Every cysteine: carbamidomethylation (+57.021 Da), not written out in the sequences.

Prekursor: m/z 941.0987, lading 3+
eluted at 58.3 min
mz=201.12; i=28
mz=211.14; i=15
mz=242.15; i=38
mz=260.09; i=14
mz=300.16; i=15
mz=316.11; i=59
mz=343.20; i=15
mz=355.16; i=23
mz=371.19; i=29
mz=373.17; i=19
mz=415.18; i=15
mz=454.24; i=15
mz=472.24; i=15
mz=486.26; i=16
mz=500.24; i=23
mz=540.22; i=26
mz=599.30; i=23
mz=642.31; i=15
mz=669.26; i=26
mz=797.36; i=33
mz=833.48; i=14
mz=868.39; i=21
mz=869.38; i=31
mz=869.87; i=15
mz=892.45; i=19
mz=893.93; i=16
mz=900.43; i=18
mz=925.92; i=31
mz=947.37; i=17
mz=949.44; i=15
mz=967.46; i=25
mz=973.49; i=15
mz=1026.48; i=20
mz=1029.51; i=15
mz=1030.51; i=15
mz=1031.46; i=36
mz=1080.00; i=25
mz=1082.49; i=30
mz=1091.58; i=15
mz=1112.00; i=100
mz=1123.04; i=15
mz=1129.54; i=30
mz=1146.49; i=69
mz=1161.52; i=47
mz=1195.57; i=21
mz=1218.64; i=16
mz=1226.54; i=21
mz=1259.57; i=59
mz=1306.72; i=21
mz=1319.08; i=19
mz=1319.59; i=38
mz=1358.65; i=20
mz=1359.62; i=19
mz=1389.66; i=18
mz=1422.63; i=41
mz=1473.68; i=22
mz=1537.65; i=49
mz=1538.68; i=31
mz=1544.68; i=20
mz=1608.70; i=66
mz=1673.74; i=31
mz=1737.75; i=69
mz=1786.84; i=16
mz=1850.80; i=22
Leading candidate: ALGEEVGDSLLEADYLDYAKEMM[Oxidation]DK
Probability correct: 0.60
Not ruled out: ALGEEVGDSLLEADYLDYAKEM[Oxidation]MDK [0.40]
Taxon: Anaerostipes caccae | Precursor neutral mass: 2820.274 Da
Fragment annotation for the leading candidate:
- 201.12: SL internal
- 242.15: b3
- 260.09: GDS internal
- 300.16: LGE internal
- 316.11: GEE internal
- 343.20: a4
- 371.19: b4
- 373.17: GDSL internal
- 415.18: GEEV internal
- 472.24: a5
- 500.24: b5
- 540.22: y4
- 599.30: b6
- 669.26: y5
- 797.36: y6
- 868.39: y7
- 869.38: y14(2+)
- 925.92: y15(2+)
- 967.46: y8-64
- 1031.46: y8
- 1080.00: y19-64(2+)
- 1082.49: y9-64
- 1112.00: y19(2+)
- 1146.49: y9
- 1161.52: y20(2+)
- 1195.57: b12-18
- 1259.57: y10
- 1319.08: y23(2+)
- 1319.59: y23(2+) iso1
- 1422.63: y11
- 1537.65: y12
- 1608.70: y13
- 1673.74: y14-64
- 1737.75: y14
- 1850.80: y15

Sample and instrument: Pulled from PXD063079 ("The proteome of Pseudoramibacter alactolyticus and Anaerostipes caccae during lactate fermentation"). Species listed for the study: Anaerostipes caccae and Pseudoramibacter alactolyticus. Proteomics of the chain-elongating bacteria Pseudoramibacter alactolyticus and Anaerostipes caccae grown on lactate with added acetate. For P. alactolyticus, the effect of leaving out acetate on the soluble proteome was also tested by comparing cultures grown on lactate with and without acetate. Conditions of this sample: material: cells; time: mid-exponential phase. The peptides come from proteins digested with trypsin. Recorded with HCD fragmentation (instrument: Q Exactive).